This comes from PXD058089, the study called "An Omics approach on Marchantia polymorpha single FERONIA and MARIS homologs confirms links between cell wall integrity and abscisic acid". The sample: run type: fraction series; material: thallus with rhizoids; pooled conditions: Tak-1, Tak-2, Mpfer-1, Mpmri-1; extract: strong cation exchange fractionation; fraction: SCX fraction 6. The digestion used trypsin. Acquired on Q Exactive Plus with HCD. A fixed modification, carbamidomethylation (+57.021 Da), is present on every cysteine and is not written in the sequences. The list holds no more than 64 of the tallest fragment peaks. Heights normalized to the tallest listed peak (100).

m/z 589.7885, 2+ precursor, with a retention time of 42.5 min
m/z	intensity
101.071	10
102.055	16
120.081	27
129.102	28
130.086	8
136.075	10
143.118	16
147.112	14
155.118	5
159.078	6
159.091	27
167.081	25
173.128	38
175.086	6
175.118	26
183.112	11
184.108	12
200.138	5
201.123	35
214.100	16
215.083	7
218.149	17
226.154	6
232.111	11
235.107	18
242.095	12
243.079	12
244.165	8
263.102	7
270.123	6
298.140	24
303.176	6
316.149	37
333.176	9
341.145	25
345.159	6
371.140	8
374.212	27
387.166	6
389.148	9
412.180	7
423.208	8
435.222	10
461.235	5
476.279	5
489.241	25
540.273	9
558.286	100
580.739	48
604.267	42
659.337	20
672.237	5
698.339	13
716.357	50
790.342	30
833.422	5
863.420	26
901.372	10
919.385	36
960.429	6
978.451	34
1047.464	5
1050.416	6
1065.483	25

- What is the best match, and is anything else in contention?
  LSDFGTPGADAK
Assignment confidence: confident, 99%

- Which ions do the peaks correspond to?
  147.11 → y1 +K
218.15 → y2 +A
333.18 → y3 +D
461.24 → y5 +GA
558.29 → y6 +P
659.34 → y7 +T
716.36 → y8 +G
863.42 → y9 +F
978.45 → y10 +D
1065.48 → y11 +S
201.12 → b2 +LS
316.15 → b3 +D
129.10 → y1-H2O
130.09 → y1-NH3
200.14 → y2-H2O
540.27 → y6-H2O
698.34 → y8-H2O
423.21 → y9-H2O(2+)
1047.46 → y11-H2O
183.11 → b2-H2O
298.14 → b3-H2O
173.13 → a2
235.11 → internal DF-CO
263.10 → internal DF
341.15 → internal PGAD
412.18 → internal PGADA
120.08 → immonium F
Likely interfering peptide: QMEWDDAQR (2+, m/z 589.75): y1 175.12, y2 303.18, y3 374.21, b3 389.15, y4 489.24, y5 604.27, y6 790.34, y7 919.39